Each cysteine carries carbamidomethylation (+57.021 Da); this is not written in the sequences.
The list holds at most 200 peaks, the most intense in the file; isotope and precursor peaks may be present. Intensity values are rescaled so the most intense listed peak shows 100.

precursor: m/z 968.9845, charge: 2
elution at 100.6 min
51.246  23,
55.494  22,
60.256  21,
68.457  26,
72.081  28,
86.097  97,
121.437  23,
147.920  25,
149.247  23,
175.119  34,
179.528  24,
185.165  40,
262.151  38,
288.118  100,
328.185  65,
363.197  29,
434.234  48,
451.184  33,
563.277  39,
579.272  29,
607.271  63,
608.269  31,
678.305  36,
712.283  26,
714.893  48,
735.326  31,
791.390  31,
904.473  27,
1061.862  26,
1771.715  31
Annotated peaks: imm V 72.081 | imm L/I 86.097 | y1 175.119 | y2 262.151 | b3 288.118 | y3 363.197 | y4 434.234 | b4 451.184 | y5 563.277 | a6 579.272 | b6 607.271 | b6 M+1 608.269 | y6 678.305 | b7 735.326 | y7 791.390 | y8 904.473
Best candidate: TGEYGVQNLAILDEATSR
Chance of being right: 99%
PTMs: none; Chemical formula: C82H133N23O31; Theoretical neutral mass: 1935.9538 Da; Precursor mass error: +0.3 ppm; Bonds covered: 12 of 17; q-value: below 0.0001; Protein match: RRM domain-containing protein (CNAG_00410, J9VER4); Location: 163-180; Protein's organism: Cryptococcus neoformans; Neutral mass: 1935.954 Da

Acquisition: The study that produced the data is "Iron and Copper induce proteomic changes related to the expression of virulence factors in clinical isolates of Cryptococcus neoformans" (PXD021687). Derived from Cryptococcus neoformans VNI. The sample: strain: clinical isolate 2807 (VNI); material: cytoplasmic protein extract of yeast cells; medium: minimal medium. Proteins were proteolysed with trypsin. The mass spectrometer used for acquisition was Q Exactive HF.